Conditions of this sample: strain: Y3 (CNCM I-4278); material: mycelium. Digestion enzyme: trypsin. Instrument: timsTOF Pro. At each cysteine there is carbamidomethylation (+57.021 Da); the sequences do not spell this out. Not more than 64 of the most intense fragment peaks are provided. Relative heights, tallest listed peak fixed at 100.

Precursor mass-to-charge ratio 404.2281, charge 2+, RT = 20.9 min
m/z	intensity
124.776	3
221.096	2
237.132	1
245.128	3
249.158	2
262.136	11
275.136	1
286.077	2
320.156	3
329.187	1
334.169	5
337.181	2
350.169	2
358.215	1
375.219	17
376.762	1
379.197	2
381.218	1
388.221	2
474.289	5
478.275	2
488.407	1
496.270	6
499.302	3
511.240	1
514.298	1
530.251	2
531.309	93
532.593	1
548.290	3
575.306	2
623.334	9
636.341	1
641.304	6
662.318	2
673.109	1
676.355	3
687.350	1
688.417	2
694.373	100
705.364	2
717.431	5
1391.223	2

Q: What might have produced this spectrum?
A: LYGVLDK (99%)

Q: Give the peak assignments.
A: 262.136 = y2, 375.219 = y3, 474.289 = y4, 531.309 = y5, 694.373 = y6, 334.169 = b3, 676.355 = y6-H2O, 249.158 = a2, 320.156 = int. YGV